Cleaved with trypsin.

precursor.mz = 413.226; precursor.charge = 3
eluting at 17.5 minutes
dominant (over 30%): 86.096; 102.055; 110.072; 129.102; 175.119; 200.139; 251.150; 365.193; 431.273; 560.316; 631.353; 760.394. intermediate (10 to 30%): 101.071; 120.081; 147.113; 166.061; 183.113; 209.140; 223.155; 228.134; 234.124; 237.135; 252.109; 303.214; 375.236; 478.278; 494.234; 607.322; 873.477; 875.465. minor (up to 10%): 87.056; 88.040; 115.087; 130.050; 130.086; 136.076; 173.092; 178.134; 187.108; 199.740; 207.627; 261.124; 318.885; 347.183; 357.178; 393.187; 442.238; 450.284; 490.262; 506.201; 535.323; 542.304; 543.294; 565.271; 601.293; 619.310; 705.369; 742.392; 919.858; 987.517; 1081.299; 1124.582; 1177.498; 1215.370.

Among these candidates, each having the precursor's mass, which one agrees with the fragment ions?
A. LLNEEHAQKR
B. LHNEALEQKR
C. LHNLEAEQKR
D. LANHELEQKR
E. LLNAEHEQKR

C.

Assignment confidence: high
Peak labels: {"86.096": "imm L/I", "87.056": "imm N", "101.071": "imm Q", "102.055": "imm E", "110.072": "imm H", "175.119": "y1", "200.139": "NL-CO internal", "207.627": "y3-NH3++", "223.155": "a2", "228.134": "NL internal", "251.150": "b2", "252.109": "HN internal", "303.214": "y2", "347.183": "b3-H2O", "357.178": "NLE internal", "365.193": "b3", "431.273": "y3", "450.284": "a4", "478.278": "b4", "494.234": "HNLE internal", "542.304": "y4-H2O", "543.294": "y4-NH3", "560.316": "y4", "607.322": "b5", "631.353": "y5", "760.394": "y6", "873.477": "y7", "987.517": "y8", "1124.582": "y9"}